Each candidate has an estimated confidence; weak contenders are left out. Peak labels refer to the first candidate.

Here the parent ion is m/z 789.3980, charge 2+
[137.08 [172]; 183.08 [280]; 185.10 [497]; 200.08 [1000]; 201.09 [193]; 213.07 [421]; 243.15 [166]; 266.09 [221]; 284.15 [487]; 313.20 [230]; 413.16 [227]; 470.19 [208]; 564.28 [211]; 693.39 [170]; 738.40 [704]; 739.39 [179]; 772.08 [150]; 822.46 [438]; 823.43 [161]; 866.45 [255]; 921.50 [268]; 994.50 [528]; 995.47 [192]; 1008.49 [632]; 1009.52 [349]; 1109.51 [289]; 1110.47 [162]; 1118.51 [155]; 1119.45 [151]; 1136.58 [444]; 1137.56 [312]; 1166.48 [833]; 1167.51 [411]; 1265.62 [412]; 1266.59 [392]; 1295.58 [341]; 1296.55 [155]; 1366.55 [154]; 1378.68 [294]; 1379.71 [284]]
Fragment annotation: y1 (185.10), y4 (564.28), y5 (693.39), y6 (822.46), y7 (921.50), y8 (1008.49), y9 (1136.58), y10 (1265.62), y11 (1378.68), b2 (200.08), b3 (313.20), y9-H2O (1118.51), b2-NH3 (183.08), b7-H2O (738.40), y6 iso1 (823.43), y8 iso1 (1009.52), y9 iso1 (1137.56), y10 iso1 (1266.59), y11 iso1 (1379.71)
Interpretation: AQLEQSVEENK(+8.01)ER(+10.01) (confident)
Modifications: a heavy SILAC label on K11 and a heavy SILAC label on R13
Elemental formula: C51[13C]12H106N14[15N]6O26
Monoisotopic mass: 1576.7812 Da
Mass error: +0.2 ppm
Cleavages seen: 9 of 12
Source protein: Neurabin-2 (PPP1R9B, Q96SB3)
Protein positions: 707-719

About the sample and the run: The sample is from Homo sapiens. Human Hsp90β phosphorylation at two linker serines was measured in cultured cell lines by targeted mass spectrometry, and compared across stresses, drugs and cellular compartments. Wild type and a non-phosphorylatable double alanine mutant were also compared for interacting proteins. Acquired on Orbitrap Fusion. Fragment tolerance: 0.5 m/z.